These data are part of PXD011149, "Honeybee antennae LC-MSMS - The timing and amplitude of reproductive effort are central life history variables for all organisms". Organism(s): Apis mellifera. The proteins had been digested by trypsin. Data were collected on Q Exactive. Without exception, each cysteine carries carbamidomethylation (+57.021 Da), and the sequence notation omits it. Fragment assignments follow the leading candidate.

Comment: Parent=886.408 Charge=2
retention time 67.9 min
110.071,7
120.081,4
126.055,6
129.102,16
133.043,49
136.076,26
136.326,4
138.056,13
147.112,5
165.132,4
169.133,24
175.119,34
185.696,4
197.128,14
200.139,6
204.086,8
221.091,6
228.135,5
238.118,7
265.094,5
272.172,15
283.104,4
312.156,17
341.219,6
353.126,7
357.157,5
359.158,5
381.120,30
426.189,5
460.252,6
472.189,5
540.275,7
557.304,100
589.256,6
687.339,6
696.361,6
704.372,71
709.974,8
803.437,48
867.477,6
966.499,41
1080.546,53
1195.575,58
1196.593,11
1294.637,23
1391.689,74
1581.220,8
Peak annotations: [(175.119, "y1"), (460.252, "y4"), (557.304, "y5"), (704.372, "y6"), (803.437, "y7"), (966.499, "y8"), (1080.546, "y9"), (1195.575, "y10"), (1294.637, "y11"), (1391.689, "y12"), (696.361, "y12^2"), (221.091, "b2"), (381.120, "b3"), (540.275, "y5-NH3"), (687.339, "y6-NH3"), (353.126, "a3"), (169.133, "int. PV-CO"), (197.128, "int. PV"), (312.156, "int. PVD"), (357.157, "int. CPV"), (472.189, "int. CPVD"), (589.256, "int. PVDNY"), (120.081, "immonium F"), (133.043, "immonium C(cam)"), (136.076, "immonium Y")]
What it could be:
* YGCPVDNYVFPGLDR (prob. 99%)
Modifications: only the fixed ones
Formula: C80H114N20O24S
Theoretical neutral mass: 1770.8036 Da
Bond coverage: 11 of 14
Protein: Uncharacterized protein LOC724520 isoform X1 (LOC724520, A0A7M7MNK0)
Residues: 1097-1111
Species: Apis mellifera
Precursor neutral mass: 1770.801 Da
Order not shown by the fragments: Y1-G2, G12-D14